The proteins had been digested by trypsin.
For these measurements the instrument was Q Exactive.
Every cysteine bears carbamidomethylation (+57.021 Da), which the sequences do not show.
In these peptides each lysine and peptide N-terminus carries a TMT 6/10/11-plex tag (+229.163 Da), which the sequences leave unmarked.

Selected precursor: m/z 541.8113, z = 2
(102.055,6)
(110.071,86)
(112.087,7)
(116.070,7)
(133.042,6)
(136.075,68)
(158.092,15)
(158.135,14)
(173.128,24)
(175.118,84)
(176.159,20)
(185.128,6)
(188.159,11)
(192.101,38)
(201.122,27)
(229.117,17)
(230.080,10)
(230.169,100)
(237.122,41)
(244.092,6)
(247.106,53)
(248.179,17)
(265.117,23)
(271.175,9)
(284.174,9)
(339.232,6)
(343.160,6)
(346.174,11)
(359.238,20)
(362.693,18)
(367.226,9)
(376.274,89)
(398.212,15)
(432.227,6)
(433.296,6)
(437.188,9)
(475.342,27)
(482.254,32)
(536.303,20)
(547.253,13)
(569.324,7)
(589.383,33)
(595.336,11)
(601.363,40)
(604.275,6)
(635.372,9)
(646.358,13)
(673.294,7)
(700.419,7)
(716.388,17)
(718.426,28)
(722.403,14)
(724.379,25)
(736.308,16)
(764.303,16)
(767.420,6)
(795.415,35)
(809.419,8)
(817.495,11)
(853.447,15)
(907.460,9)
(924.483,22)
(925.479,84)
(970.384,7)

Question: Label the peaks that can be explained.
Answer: {"y1+": 175.12, "y3+": 359.24, "y5+": 601.36, "y6+": 716.39, "b1+": 367.23, "b2+": 482.25, "b3+": 595.34, "b4+": 724.38, "b4++": 362.69, "b5+": 795.42, "b5++": 398.21, "y1-NH3+": 158.09, "y2-NH3+": 271.18, "a1+": 339.23, "a5+": 767.42, "Imm-E": 102.06, "Imm-H": 110.07, "Imm-R-NH3": 112.09, "whole tag": 230.17}

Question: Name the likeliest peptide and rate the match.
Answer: HDLEALR (highly likely); HDLEAIR (less likely)
These differ only by I and L, which have the same mass.

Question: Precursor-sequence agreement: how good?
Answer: The calculated m/z is 541.8114, so the error is -0.2 ppm.

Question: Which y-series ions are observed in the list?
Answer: y1, y3, y5 and y6.

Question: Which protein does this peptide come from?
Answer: Tyrosine-protein kinase receptor (NEMVEDRAFT_v1g229403, A7S4Y9), residues 6 to 12; number of other genes with the same peptide: 1.

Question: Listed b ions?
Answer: b1, b2, b3, b4 and b5.